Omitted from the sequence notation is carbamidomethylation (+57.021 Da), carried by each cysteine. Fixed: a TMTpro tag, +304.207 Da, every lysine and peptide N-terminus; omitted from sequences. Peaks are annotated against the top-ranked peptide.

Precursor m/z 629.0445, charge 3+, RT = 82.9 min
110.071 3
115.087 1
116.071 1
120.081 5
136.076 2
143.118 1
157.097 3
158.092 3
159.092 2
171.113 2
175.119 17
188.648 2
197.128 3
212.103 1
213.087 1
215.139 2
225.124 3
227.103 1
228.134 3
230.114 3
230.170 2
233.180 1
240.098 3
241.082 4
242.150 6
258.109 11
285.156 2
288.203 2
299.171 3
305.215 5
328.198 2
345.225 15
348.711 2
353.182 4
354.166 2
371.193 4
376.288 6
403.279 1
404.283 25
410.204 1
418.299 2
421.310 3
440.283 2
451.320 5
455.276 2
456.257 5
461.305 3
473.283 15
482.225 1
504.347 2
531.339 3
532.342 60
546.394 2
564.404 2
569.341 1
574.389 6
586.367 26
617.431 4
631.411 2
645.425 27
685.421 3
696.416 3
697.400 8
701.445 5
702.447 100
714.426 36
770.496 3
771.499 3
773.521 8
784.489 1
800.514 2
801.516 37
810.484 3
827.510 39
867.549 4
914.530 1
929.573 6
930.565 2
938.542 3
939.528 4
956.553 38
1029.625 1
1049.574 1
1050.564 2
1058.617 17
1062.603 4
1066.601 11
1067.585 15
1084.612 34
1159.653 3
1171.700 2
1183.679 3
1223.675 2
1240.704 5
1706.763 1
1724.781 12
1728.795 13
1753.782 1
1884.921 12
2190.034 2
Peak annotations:
175.12,y1 +R
288.20,y2 +L
345.23,y3 +G
473.28,y4 +Q
586.37,y5 +L
714.43,y6 +Q
827.51,y7 +L
956.55,y8 +E
1084.61,y9 +Q
1183.68,y10 +V
1240.70,y11 +G
404.28,b1 +V
532.34,b2 +Q
645.43,b3 +L
702.45,b4 +G
801.52,b5 +V
929.57,b6 +Q
1058.62,b7 +E
1171.70,b8 +L
158.09,y1-NH3
328.20,y3-NH3
455.28,y4-H2O
456.26,y4-NH3
569.34,y5-NH3
697.40,y6-NH3
810.48,y7-NH3
938.54,y8-H2O
939.53,y8-NH3
1066.60,y9-H2O
1067.59,y9-NH3
1223.68,y11-NH3
685.42,b4-NH3
784.49,b5-NH3
376.29,a1
504.35,a2
617.43,a3
773.52,a5
143.12,LG-CO internal
157.10,GV internal
171.11,LG internal
228.13,VQ internal
230.11,QE-CO internal
240.10,QE-H2O internal
242.15,QL internal
258.11,QE internal
285.16,GVQ internal
299.17,QLG internal
353.18,QEL-H2O internal
371.19,QEL internal
305.22,tag ion
Peptide: VQLGVQELQLQGLR (prob. 99%)
Modifications: only the fixed ones
Calculated mass: 1884.1117 Da
Error: -0.0 ppm
Intensity explained: 81%
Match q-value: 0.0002
Neutral mass: 1884.112 Da
Order not shown by the fragments: none

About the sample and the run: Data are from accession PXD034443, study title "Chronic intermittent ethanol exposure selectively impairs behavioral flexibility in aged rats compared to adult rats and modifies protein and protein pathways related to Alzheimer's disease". The sample material stems from Rattus norvegicus. Recorded for this sample: material: hippocampus; time: aged (70 weeks old at start); tmt mix: ethanol gavage and water gavage rats; fraction: 8. Enzymatic digestion was performed using trypsin. Instrument for these spectra: Q Exactive HF.